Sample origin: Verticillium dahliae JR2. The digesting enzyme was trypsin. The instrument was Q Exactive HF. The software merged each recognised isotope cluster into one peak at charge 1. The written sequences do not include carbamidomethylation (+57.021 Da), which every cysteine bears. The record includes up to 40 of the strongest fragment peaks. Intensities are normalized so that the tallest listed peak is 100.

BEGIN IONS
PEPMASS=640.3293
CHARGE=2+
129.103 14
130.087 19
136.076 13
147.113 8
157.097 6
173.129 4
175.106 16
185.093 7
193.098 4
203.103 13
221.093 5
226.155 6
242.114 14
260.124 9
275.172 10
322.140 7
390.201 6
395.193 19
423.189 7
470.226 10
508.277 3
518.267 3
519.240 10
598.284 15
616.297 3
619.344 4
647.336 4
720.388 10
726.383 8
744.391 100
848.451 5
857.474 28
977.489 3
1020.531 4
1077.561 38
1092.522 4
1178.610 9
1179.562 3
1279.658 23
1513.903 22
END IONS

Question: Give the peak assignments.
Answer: y1 +K (147.113); y3 +GA (275.172); y4 +D (390.201); y5 +E (519.240); y6 +K (647.336); y7 +P (744.391); y8 +L (857.474); y9 +Y (1020.531); y10 +G (1077.561); y11 +T (1178.610); b2 +TT (203.103); b3 +G (260.124); b4 +Y (423.189); y1-H2O (129.103); y1-NH3 (130.087); y7-H2O (726.383); b2-H2O (185.093); b3-H2O (242.114); b5-H2O (518.267); a2 (175.106); a4 (395.193); precursor (1279.658); internal GY-CO (193.098); internal GY (221.093); internal PK (226.155); internal TGY (322.140); internal PKED (470.226); internal PKEDGA (598.284); immonium Y (136.076)

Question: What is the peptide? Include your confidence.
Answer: TTGYLPKEDGAK
Conf.: 0.99

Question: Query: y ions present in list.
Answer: y1, y3, y4, y5, y6, y7, y8, y9, y10 and y11.

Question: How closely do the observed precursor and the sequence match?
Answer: Calculation gives m/z 640.3301, hence an error of -1.2 ppm.